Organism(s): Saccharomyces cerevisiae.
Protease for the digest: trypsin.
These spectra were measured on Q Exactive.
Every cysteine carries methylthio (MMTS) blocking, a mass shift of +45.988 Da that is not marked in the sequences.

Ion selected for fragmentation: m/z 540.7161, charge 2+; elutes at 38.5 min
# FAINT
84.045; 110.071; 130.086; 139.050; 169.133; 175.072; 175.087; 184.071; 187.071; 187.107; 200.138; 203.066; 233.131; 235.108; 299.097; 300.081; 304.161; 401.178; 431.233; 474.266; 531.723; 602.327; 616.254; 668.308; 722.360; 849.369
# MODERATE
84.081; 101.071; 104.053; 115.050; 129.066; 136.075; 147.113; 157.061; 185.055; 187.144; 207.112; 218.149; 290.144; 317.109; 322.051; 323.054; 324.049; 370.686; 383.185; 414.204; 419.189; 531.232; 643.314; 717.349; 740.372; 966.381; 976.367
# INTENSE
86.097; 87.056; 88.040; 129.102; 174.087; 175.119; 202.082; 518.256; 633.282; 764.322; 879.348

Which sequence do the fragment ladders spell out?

The precursor is at m/z 540.7161, its charge is 2+, and its neutral mass is 1079.418 Da.

y series, read from the C-terminus, starting from water plus a proton (19.018):
y1 175.119: +156.101 = R
y2 290.144: +115.025 = D
y3 419.189: +129.045 = E
y4 518.256: +99.067 = V
y5 633.282: +115.026 = D
y6 764.322: +131.040 = M
y7 879.348: +115.026 = D
y8 966.381: +87.033 = S
Step from the final y ion to the whole peptide (MH+): 114.04 = N

Take a proton (1.007) as the start and read the b series from the N-terminus:
b2 202.082: +201.075 = a gap, perhaps N + S
b3 317.109: +115.027 = D

NSDMDVEDR matches; calculated mass 1079.419 Da.

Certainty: very high
Peak annotations:
imm(E-H2O): 84.045
a1: 87.056
imm(D): 88.040
imm(M): 104.053
a2: 174.087
SD-CO internal: 175.072
y1: 175.119
b2-H2O: 184.071
b2-NH3: 185.055
b2: 202.082
SD internal: 203.066
y2: 290.144
b3-H2O: 299.097
b3-NH3: 300.081
b3: 317.109
y3-H2O: 401.178
y3: 419.189
y4: 518.256
y5-NH3: 616.254
y5: 633.282
y6: 764.322
y7: 879.348
y8: 966.381